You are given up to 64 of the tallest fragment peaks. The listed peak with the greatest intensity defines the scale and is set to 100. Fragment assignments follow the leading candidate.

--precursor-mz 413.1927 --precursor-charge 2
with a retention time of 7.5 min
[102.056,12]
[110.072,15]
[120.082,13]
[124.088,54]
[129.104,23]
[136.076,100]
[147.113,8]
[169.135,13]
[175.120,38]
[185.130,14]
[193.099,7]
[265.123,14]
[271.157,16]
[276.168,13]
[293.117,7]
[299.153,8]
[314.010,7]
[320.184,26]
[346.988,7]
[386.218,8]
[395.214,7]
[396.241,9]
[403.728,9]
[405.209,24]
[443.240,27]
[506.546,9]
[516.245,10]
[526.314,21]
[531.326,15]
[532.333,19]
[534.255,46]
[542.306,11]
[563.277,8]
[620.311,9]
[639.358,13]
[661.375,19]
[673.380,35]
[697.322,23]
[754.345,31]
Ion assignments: 175.120: y(1), 276.168: y(2), 405.209: y(3), 534.255: y(4), 697.322: y(5), 754.345: y(6), 516.245: y(4)-H2O, 102.056: E immonium, 136.076: Y immonium
Interpretation: AGYEETR (prob. 99%)
Modifications: none; Elemental formula: C34H52N10O14; Calculated mass: 824.3664 Da; Mass error: +5.3 ppm; Matched intensity: 40%; Cleavages seen: 6 of 6; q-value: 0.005; Source protein: Aspartate aminotransferase (SAMN02745219_03478, A0A1M6MMJ2); Residues: 74-80; Measured neutral mass: 824.371 Da; Termini: one end was not made by the enzyme; Residues the ladder does not order: none

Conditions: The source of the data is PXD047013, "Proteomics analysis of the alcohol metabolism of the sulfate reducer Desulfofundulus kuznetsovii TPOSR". The sample analysed here came from Desulfofundulus sp. TPOSR. Sample conditions: strain: TPOSR (DSM 110707); genome: GCF_011393055.1; material: cells; time: mid-exponential phase. The enzyme used for digestion was trypsin. Peptides were fragmented with HCD and the spectra were recorded on Orbitrap Exploris 480.